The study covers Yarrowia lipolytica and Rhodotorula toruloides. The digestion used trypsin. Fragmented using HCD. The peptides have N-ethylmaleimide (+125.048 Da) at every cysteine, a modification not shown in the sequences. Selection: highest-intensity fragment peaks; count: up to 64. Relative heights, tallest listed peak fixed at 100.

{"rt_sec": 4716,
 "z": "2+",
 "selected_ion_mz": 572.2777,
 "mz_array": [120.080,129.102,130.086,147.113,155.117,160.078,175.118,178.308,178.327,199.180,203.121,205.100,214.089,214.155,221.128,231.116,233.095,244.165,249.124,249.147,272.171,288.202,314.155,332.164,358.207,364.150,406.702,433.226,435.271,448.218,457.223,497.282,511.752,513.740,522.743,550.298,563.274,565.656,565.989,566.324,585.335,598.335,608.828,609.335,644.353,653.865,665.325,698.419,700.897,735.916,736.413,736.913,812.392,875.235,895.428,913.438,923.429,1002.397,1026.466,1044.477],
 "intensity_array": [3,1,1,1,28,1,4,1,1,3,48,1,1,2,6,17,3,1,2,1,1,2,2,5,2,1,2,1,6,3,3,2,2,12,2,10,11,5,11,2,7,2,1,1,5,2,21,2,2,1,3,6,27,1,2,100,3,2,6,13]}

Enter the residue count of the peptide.
9 residues in total.

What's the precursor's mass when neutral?
It comes to 1142.541 Da, via (m/z − 1.00728) × 2.

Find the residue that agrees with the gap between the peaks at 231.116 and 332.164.
Subtraction gives 101.048, which matches the residue mass of threonine (T) (101.048).

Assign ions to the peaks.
{"imm. F": 120.080, "y1": 175.118, "a2": 203.121, "MT-CO internal": 205.100, "TF-CO internal": 221.128, "b2": 231.116, "MT internal": 233.095, "TF internal": 249.124, "y2": 288.202, "b3-H2O": 314.155, "b3": 332.164, "TFD internal": 364.150, "y6^2": 406.702, "y3": 435.271, "y7-H2O^2": 448.218, "y7^2": 457.223, "y8-H2O^2": 513.740, "y8^2": 522.743, "y4": 550.298, "parent-H2O^2": 563.274, "y5": 665.325, "y6": 812.392, "y7-H2O": 895.428, "y7": 913.438, "y8-H2O": 1026.466, "y8": 1044.477}

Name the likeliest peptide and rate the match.
VMTFDDFLR
Confidence: 0.99
Alternative assignments: none in contention

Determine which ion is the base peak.
m/z 913.438 represents y7, namely the last 7 residues (TFDDFLR), charge 1+.

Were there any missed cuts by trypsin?
There are none.

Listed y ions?
y1, y2, y3, y4, y5, y6, y7 and y8.